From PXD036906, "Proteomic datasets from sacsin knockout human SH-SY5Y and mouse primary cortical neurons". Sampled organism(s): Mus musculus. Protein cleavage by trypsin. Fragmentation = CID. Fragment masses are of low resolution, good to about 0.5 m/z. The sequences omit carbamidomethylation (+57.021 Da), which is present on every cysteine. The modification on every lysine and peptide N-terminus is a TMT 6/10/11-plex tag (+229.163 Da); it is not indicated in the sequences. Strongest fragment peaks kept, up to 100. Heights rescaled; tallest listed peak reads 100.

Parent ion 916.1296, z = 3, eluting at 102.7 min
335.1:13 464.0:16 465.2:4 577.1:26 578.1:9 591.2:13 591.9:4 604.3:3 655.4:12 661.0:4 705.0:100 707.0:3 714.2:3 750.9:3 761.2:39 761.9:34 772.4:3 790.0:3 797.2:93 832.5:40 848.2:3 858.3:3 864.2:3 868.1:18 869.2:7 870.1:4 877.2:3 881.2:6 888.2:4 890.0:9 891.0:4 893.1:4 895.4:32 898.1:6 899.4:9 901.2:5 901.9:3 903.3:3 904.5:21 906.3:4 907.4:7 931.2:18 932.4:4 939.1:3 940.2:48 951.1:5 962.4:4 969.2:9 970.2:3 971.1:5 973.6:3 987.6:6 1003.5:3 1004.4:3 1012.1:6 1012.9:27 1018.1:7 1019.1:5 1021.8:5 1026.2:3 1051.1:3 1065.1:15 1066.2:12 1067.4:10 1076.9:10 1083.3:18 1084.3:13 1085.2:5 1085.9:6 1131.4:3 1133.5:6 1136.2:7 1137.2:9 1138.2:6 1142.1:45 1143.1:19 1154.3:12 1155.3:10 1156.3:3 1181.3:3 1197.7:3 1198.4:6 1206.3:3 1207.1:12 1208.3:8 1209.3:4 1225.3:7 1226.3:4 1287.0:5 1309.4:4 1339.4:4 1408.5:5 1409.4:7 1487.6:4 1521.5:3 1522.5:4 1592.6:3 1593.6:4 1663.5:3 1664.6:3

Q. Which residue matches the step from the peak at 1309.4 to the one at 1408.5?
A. Gap: 99.1 | Match: valine (V) | Residue mass: 99.1

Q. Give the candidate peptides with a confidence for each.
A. IQVTTDMYQVLAANTYQLECR 99%

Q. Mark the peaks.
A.
y2	335.1
y3	464.0
y4	577.1
y5	705.0
y6	868.1
y7	969.2
y8	1083.3
y9	1154.3
y10	1225.3
b5	772.4
b8++	591.2
b9	1309.4
b9++	655.4
b10	1408.5
b11++	761.2
b12	1592.6
b12++	797.2
b13++	832.5
b15++	940.2
b18++	1142.1
b16-H2O++ or b16-NH3++	1012.9
b17-H2O++ or b17-NH3++	1076.9
y3 isotope	465.2
y4 isotope	578.1
y6 isotope	869.2
y7 isotope	970.2
y8 isotope	1084.3
y9 isotope	1155.3
y10 isotope	1226.3

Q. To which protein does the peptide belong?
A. Adenylate cyclase type 5 (Adcy5, P84309), residues 1219 to 1239.

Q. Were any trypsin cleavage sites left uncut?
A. Missed cleavages: none.

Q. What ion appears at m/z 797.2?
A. m/z 797.2 is due to b12++, that is, the first 12 residues (IQVTTDMYQVLA), charge 2+.